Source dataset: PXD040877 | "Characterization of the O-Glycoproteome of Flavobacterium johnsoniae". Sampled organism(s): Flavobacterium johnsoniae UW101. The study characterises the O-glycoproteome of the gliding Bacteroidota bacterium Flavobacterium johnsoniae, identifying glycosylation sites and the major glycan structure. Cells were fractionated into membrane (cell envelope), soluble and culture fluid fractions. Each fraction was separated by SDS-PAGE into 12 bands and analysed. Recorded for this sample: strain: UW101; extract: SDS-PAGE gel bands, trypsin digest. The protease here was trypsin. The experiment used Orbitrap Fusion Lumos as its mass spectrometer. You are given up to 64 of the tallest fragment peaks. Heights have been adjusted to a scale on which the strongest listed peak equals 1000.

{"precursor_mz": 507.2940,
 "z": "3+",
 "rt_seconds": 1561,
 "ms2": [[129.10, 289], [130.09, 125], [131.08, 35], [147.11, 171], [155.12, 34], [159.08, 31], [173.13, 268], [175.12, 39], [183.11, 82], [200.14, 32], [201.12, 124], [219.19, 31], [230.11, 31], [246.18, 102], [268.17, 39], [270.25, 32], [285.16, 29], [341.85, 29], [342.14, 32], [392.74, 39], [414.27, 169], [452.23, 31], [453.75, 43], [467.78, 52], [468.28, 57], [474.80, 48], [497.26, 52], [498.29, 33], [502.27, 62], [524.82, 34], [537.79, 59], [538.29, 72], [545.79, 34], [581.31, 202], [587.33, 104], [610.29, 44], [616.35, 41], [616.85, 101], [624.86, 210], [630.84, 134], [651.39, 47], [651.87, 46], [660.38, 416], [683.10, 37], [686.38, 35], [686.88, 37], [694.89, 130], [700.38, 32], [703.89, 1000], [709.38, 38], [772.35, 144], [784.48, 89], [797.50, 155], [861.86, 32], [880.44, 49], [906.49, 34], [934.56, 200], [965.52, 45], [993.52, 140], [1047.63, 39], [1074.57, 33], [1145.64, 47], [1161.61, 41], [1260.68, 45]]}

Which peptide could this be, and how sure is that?
- ISASNLHNRLPAVK	99%

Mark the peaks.
| m/z | ion |
|---|---|
| 129.10 | y1-H2O |
| 130.09 | y1-NH3 |
| 131.08 | int(SA-CO) |
| 147.11 | y1 |
| 159.08 | int(SA) |
| 173.13 | a2 |
| 183.11 | b2-H2O |
| 201.12 | b2 |
| 246.18 | y2 |
| 268.17 | int(PAV) |
| 414.27 | y4 |
| 452.23 | int(SNLH) |
| 467.78 | y8++ |
| 468.28 | y8++ isotope |
| 497.26 | b9++ |
| 616.35 | y11-NH3++ |
| 624.86 | y11++ |
| 651.87 | y12-NH3++ |
| 660.38 | y12++ |
| 694.89 | y13-H2O++ |
| 703.89 | y13++ |
| 797.50 | y7 |
| 934.56 | y8 |
| 965.52 | a9 |
| 993.52 | b9 |

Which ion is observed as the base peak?
That peak, m/z 703.89, is y13++: the last 13 residues (SASNLHNRLPAVK), charge 2+.

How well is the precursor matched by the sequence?
-1.9 ppm, based on a calculated m/z of 507.2950.